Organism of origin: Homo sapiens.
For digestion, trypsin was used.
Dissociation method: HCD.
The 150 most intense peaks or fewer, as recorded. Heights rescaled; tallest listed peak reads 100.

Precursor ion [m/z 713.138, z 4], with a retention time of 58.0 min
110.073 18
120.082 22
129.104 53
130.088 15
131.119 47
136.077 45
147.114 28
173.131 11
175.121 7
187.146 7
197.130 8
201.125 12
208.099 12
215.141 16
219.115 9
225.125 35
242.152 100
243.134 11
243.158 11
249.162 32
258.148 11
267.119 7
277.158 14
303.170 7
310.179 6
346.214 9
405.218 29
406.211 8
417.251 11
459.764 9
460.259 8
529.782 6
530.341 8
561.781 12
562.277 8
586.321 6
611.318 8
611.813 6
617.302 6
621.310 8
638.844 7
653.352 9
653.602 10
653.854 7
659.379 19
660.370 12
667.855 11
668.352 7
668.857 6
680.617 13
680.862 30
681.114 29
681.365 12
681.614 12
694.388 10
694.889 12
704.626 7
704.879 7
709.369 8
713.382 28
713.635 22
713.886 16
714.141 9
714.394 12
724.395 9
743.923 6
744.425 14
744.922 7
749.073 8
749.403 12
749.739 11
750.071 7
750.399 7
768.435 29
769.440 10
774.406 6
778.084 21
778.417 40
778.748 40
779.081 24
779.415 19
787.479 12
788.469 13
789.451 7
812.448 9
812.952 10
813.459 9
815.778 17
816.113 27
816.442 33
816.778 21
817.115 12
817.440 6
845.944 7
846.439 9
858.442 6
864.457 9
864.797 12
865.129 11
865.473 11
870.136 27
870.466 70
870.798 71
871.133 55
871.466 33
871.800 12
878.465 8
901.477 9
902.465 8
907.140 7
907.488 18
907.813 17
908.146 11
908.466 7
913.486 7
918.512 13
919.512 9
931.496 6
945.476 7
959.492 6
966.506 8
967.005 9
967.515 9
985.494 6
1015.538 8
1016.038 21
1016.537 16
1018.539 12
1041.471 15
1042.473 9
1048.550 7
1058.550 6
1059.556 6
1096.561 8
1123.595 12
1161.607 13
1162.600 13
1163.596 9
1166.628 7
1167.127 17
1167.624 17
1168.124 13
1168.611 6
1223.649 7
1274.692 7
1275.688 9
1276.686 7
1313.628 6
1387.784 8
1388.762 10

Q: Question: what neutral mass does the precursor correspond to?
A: 2848.523 Da, i.e. (m/z − 1.00728) × 4.

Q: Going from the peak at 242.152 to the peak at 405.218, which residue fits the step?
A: A residue mass of 163.063, that of tyrosine (Y), matches the observed gap of 163.066.

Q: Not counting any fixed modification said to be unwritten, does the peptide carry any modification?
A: No reportable modification.

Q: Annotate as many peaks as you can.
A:
* 147.11 = y1 +K
* 346.21 = y3 +AQ
* 417.25 = y4 +A
* 530.34 = y5 +L
* 659.38 = y6 +E
* 787.48 = y7 +K
* 918.51 = y8 +M
* 459.76 = y8^2
* 1161.61 = y10 +NE
* 1274.69 = y11 +L
* 1387.78 = y12 +L
* 694.39 = y12^2
* 743.92 = y13^2 +V
* 812.45 = y14^2 +H
* 1015.54 = y17^2 +FQM
* 749.07 = y19^3 +SK
* 1166.63 = y20^2 +S
* 778.08 = y20^3
* 815.78 = y21^3 +L
* 870.14 = y22^3 +Y
* 242.15 = b2 +LQ
* 405.22 = b3 +Y
* 966.51 = b16^2
* 129.10 = y1-H2O
* 130.09 = y1-NH3
* 258.15 = y2-NH3
* 901.48 = y8-NH3
* 225.13 = b2-NH3
* 303.17 = internal SSK
* 110.07 = immonium H
* 120.08 = immonium F
* 136.08 = immonium Y
* 243.16 = b2+i
* 694.89 = y12^2+i
* 749.40 = y19^3+i
* 749.74 = y19^3+2i
* 750.07 = y19^3+3i
* 778.42 = y20^3+i
* 778.75 = y20^3+2i
* 779.08 = y20^3+3i
* 812.95 = y14^2+i
* 813.46 = y14^2+2i
* 816.11 = y21^3+i
* 816.44 = y21^3+2i
* 816.78 = y21^3+3i
* 870.47 = y22^3+i
* 870.80 = y22^3+2i
* 871.13 = y22^3+3i
* 919.51 = y8+i
* 967.01 = b16^2+i
* 967.52 = b16^2+2i
* 1167.13 = y20^2+i
* 1167.62 = y20^2+2i
* 1168.12 = y20^2+3i
* 1275.69 = y11+i
* 1276.69 = y11+2i

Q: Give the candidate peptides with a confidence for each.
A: LQYLSSKFQMHVLLNEMKELAAQK (almost certain)

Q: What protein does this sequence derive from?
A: AMP deaminase 2 (AMPD2, Q01433), residues 325 to 348.

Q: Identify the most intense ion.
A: m/z 242.152 is labelled b2, which refers to the first 2 residues (LQ), charge 1+.

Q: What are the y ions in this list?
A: y1, y3, y4, y5, y6, y7, y8, y10, y11, y12, y13, y14, y17, y19, y20, y21 and y22.